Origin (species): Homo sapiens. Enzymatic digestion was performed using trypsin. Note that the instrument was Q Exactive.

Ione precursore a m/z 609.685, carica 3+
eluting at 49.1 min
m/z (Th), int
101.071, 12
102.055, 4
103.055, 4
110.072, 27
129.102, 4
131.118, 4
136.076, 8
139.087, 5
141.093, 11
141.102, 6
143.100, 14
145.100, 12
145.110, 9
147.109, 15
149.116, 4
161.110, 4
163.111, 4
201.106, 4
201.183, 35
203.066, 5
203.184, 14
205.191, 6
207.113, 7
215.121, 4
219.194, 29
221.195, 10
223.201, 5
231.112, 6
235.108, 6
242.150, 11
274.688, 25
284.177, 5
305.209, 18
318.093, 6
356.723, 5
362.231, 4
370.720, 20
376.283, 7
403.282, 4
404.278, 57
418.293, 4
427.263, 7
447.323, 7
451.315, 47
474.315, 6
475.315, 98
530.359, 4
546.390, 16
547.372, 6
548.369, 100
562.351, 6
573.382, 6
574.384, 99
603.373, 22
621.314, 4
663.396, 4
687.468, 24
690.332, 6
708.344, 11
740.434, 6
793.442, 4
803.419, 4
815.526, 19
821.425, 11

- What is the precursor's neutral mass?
  The m/z less the proton mass (1.00728), all multiplied by 3, is 1826.033 Da.

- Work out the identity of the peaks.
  [(548.369, "y2+"), (574.384, "b3+"), (475.315, "b2+"), (404.278, "b1+"), (451.315, "y1+"), (274.688, "y2++"), (687.468, "b4+"), (815.526, "b5+"), (305.209, "intact tag"), (546.390, "a3+"), (101.071, "imm. Q"), (242.150, "internal IQ"), (376.283, "a1+"), (447.323, "a2+"), (207.113, "internal FS-CO"), (235.108, "internal FS"), (318.093, "internal SDD"), (203.066, "internal SD"), (530.359, "y2-H2O+"), (663.396, "y3+")]

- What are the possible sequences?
  (+304.21)-VAVIQFSDDPK(+304.21) (prob. 99%)

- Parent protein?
  Collagen alpha-3(VI) chain (COL6A3, P12111), residues 1271 to 1281.